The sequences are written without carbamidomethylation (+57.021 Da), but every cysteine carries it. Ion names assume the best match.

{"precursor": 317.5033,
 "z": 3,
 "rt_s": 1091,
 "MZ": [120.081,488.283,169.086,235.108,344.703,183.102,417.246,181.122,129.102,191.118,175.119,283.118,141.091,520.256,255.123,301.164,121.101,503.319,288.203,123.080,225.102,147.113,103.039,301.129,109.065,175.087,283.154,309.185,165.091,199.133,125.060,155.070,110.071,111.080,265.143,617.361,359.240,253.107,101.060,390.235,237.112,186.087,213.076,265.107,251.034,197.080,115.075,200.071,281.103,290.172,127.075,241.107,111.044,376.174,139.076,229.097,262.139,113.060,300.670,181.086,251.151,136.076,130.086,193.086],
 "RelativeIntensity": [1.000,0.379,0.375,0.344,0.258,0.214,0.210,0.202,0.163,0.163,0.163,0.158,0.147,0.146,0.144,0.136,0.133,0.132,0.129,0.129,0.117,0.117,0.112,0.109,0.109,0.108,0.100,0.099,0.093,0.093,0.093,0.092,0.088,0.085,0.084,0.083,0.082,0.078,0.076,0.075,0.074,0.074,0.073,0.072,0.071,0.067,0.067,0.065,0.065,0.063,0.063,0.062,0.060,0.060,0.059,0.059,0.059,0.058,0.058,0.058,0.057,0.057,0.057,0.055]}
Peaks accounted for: F immonium (120.08); y1-H2O (129.10); y1-NH3 (130.09); y1 (147.11); a2 (235.11); y2 (262.14); y5-NH3++ (300.67); y5++ (309.19); y6++ (344.70); y3 (390.24); y4 (503.32); y5 (617.36)
Ranking: {"DFANLKDK": "99%"}
Formula: C42H67N11O14; Observed mass: 949.488 Da

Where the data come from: Peptides were generated by digestion with trypsin. MS2 spectra: HCD, acquired on Orbitrap Exploris 480.